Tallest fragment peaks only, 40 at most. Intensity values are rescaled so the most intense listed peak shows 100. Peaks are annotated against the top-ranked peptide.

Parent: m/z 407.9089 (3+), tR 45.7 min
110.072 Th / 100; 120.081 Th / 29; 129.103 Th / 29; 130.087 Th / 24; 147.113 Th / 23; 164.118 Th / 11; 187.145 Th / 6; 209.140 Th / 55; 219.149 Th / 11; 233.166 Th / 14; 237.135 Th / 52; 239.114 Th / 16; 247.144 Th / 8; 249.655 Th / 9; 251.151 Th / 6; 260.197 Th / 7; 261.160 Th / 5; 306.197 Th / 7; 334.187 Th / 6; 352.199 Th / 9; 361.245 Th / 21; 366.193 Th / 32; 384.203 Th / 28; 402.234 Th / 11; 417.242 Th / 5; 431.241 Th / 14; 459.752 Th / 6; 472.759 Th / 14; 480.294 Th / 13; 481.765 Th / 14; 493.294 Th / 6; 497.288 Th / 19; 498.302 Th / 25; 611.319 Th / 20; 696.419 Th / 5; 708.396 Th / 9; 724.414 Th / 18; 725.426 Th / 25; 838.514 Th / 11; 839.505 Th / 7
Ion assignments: {"imm H": 110.072, "a2": 209.140, "b2": 237.135, "b3-H2O": 366.193, "imm F": 120.081, "y1-H2O": 129.103, "b3": 384.203, "y4": 498.302, "y6": 725.426, "y1-NH3": 130.087, "y1": 147.113, "y3": 361.245, "b4": 497.288, "b6": 724.414, "int(HT)": 239.114, "b8²⁺": 481.765, "b7²⁺": 431.241, "b8-H2O²⁺": 472.759, "int(FL-CO)": 233.166, "y4-H2O": 480.294, "y7": 838.514, "precursor-NH3³⁺": 402.234, "int(VF-CO)": 219.149, "y4²⁺": 249.655, "int(LHT)": 352.199, "int(VF)": 247.144, "y5²⁺": 306.197, "y2": 260.197, "int(LH)": 251.151, "int(LHT-H2O)": 334.187, "y8²⁺": 493.294, "a6": 696.419, "int(FL)": 261.160}
Possible identities:
#1 HVFLNLHTLK (confidence 0.99)
Protein: Ubiquitin carboxyl-terminal hydrolase 39 (USP39, Q53GS9)
Location: 162-171
Species: Homo sapiens
Measured neutral mass: 1220.705 Da
Residues whose order the peaks leave open: H1-V2

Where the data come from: Source species: Homo sapiens. Note that fragmentation was by HCD.